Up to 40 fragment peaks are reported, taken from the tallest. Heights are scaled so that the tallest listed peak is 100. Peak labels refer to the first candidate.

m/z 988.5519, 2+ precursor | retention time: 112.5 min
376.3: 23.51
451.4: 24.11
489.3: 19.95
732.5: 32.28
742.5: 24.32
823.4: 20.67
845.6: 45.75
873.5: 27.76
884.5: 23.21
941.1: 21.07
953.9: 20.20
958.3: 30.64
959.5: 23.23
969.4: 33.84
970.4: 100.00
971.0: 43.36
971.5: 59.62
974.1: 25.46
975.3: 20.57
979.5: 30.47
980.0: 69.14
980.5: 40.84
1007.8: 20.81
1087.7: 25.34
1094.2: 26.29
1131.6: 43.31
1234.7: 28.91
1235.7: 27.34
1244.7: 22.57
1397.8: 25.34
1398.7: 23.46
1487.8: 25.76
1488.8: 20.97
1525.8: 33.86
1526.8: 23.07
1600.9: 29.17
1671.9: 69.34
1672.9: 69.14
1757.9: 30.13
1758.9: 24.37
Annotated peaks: {"b(1)": 376.3, "y(1)": 451.4, "b(2)": 489.3, "b(4)": 732.5, "y(3)": 742.5, "b(5)": 845.6, "precursor-H2O 2+": 980.0, "precursor-NH3 2+": 980.5, "b(7)": 1087.7, "y(6)": 1131.6, "b(8)": 1234.7, "b(8) isotope": 1235.7, "y(7)": 1244.7, "b(9)": 1397.8, "b(9) isotope": 1398.7, "y(9)": 1487.8, "y(9) isotope": 1488.8, "b(10)": 1525.8, "b(10) isotope": 1526.8, "y(10)": 1600.9}
Candidate peptides:
* [iTRAQ8plex]-ALNEINQFYQK[iTRAQ8plex]: 0.99
Modifications: an iTRAQ 8-plex tag on the N-terminus and an iTRAQ 8-plex tag on K11
Molecular formula: C76[13C]14H142N22[15N]2O25
Explained intensity: 46%
Cleavages seen: 8 of 10
Protein: Alpha-S2-casein (CSN1S2, P02663)
Protein positions: 96-106
Protein's organism: Bos taurus
Observed mass: 1975.089 Da

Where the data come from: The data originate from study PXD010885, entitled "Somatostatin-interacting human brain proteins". Material from Homo sapiens was analysed. Experimental condition: material: brain frontal lobe extract; clinical group: non-dementia postmortem; extract: streptavidin affinity capture eluate with biotinylated somatostatin peptide baits; mixed baits: SST28, SST14, SST14Δ7–10 control. enzyme=trypsin. Note that the data were acquired on Orbitrap Fusion ETD with CID fragmentation. The fragment scans are low resolution (about ±0.5 m/z).